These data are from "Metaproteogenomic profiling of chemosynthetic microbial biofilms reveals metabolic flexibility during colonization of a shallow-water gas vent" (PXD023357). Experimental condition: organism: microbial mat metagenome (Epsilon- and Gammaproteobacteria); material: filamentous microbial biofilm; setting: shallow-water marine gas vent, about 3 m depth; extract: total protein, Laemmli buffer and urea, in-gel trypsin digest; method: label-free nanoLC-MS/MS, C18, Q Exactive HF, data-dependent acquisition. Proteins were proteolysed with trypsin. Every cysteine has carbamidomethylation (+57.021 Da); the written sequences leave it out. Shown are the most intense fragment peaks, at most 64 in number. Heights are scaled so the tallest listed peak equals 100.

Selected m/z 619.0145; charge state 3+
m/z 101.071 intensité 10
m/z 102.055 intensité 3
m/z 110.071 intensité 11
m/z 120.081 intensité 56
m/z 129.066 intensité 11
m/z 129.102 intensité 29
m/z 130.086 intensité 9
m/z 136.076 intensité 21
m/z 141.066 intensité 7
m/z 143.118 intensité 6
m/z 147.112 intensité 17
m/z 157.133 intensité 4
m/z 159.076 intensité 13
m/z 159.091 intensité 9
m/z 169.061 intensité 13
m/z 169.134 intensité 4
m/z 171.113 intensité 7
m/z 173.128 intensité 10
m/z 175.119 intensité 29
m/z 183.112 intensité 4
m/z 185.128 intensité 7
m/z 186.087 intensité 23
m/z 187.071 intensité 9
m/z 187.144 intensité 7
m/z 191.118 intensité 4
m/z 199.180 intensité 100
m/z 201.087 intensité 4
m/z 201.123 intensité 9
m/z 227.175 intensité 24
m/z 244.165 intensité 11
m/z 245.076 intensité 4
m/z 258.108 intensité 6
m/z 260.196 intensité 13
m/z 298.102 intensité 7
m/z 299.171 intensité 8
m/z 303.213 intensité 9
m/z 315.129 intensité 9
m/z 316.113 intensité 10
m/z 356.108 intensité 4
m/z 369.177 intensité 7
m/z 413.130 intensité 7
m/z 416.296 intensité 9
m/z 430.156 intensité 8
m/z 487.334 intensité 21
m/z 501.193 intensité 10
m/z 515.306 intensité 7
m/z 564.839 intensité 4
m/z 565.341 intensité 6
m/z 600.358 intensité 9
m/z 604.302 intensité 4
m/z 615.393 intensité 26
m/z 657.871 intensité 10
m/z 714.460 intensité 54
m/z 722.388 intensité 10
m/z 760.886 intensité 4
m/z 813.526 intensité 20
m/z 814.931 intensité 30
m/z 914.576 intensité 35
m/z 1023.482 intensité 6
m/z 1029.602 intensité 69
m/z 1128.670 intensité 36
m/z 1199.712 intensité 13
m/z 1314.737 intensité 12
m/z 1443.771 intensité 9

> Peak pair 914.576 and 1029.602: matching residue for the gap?
Gap of 115.026 observed, consistent with residue mass 115.027 for aspartate (D).

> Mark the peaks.
175.119 is y1 +R; 303.213 is y2 +K; 416.296 is y3 +I; 487.334 is y4 +A; 615.393 is y5 +Q; 714.460 is y6 +V; 813.526 is y7 +V; 914.576 is y8 +T; 1029.602 is y9 +D; 515.306 is y9++; 1128.670 is y10 +V; 564.839 is y10++; 1199.712 is y11 +A; 600.358 is y11++; 1443.771 is y13 +DE; 722.388 is y13++; 814.931 is y15++ +GQ; 227.175 is b2 +II; 199.180 is a2; 143.118 is internal IG-CO; 157.133 is internal AI-CO; 171.113 is internal IG; 173.128 is internal TV-CO; 183.112 is internal TV-H2O; 185.128 is internal AI; 186.087 is internal GQ; 201.087 is internal EA; 201.123 is internal TV; 245.076 is internal DE; 298.102 is internal DEA-H2O; 299.171 is internal IGQ; 316.113 is internal DEA; 430.156 is internal GQDE; 101.071 is imm Q; 102.055 is imm E

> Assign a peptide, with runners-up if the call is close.
IIGQDEAVDTVVQAIKR [confident, 98%]